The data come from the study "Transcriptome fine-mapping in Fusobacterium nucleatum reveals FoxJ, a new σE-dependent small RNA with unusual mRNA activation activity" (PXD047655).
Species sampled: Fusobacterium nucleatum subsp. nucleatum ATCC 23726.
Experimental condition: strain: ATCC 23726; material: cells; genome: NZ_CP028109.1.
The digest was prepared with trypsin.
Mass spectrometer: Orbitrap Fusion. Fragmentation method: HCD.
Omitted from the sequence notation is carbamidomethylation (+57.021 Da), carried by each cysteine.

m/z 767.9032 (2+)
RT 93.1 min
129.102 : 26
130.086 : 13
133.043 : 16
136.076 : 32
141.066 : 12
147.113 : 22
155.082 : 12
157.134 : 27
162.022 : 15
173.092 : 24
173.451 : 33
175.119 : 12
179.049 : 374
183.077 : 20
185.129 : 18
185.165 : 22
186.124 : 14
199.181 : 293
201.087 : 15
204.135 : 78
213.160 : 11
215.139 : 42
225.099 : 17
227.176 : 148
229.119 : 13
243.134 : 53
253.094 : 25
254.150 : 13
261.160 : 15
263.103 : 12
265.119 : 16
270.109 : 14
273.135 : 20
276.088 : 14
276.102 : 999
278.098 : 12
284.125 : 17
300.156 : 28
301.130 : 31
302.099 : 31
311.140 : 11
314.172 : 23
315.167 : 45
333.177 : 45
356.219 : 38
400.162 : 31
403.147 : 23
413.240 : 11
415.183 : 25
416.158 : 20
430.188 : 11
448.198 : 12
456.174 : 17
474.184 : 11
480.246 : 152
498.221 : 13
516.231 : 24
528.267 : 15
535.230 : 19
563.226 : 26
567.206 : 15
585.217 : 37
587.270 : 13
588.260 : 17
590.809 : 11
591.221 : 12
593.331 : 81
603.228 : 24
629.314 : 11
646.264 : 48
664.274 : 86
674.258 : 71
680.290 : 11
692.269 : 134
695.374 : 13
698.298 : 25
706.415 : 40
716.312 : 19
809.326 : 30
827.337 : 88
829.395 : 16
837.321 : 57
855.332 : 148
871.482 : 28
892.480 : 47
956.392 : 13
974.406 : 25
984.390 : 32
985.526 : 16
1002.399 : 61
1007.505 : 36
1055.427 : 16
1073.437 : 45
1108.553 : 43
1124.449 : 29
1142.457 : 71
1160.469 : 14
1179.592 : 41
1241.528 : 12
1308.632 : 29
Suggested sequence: LLEATDGEIIFEGK (toss-up, 50%) / LLEATDGEILFEGK (toss-up, 50%)
Fragment matches for the leading candidate: y1 at 147.113 | y2 at 204.135 | y3 at 333.177 | y4 at 480.246 | y5 at 593.331 | y6 at 706.415 | y8 at 892.480 | y9 at 1007.505 | y10 at 1108.553 | y11 at 1179.592 | y12 at 1308.632 | b2 at 227.176 | b3 at 356.219 | b8 at 829.395 | y1-H2O at 129.102 | y1-NH3 at 130.086 | y2-H2O at 186.124 | y3-H2O at 315.167 | a2 at 199.181 | internal-GEI at 300.156 | internal-DGE at 302.099 | internal-LEA at 314.172 | internal-TDGE at 403.147 | internal-GEII at 413.240 | internal-DGEI at 415.183